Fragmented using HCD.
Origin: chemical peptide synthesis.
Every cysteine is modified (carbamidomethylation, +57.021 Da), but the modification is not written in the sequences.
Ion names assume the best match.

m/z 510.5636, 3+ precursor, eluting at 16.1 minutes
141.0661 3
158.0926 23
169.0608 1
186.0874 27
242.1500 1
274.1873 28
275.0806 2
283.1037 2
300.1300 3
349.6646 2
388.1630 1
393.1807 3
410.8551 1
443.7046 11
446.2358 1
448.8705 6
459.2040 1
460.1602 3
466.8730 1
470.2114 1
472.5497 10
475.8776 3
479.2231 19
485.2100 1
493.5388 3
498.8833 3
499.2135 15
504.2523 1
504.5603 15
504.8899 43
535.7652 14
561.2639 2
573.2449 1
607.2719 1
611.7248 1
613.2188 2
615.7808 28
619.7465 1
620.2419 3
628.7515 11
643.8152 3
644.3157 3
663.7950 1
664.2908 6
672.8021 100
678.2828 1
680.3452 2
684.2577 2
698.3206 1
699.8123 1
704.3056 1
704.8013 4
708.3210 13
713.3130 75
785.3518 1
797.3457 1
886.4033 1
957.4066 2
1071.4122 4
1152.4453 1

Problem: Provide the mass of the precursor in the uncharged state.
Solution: Evaluating 3 × (m/z − 1.00728) gives 1528.669 Da.

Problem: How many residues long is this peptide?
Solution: 14 amino acid residues.

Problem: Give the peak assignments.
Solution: 274.1873 = y_2 +VR, 446.2358 = y_4 +GD, 561.2639 = y_5 +D, 698.3206 = y_6 +H, 349.6646 = y_6++, 785.3518 = y_7 +S, 393.1807 = y_7++, 886.4033 = y_8 +T, 443.7046 = y_8++, 479.2231 = y_9++ +A, 535.7652 = y_10++ +L, 615.7808 = y_11++ +C, 410.8551 = y_11+++, 672.8021 = y_12++ +N, 448.8705 = y_12+++, 708.3210 = y_13++ +A, 472.5497 = y_13+++, 186.0874 = b_2 +NA, 300.1300 = b_3 +N, 460.1602 = b_4 +C, 573.2449 = b_5 +L, 485.2100 = b_9++, 628.7515 = b_12++ +DGD, 678.2828 = b_13++ +V, 607.2719 = y_11-NH3++, 663.7950 = y_12-H2O++, 664.2908 = y_12-NH3++, 699.8123 = y_13-NH3++, 169.0608 = b_2-NH3, 283.1037 = b_3-NH3, 619.7465 = b_12-H2O++, 620.2419 = b_12-NH3++, 158.0926 = a_2, 504.5603 = p-H2O+++, 504.8899 = p-NH3+++, 275.0806 = internal NC, 388.1630 = internal NCL, 459.2040 = internal ANCL

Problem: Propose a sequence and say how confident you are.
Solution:
1. NANCLATSHDGDVR	99%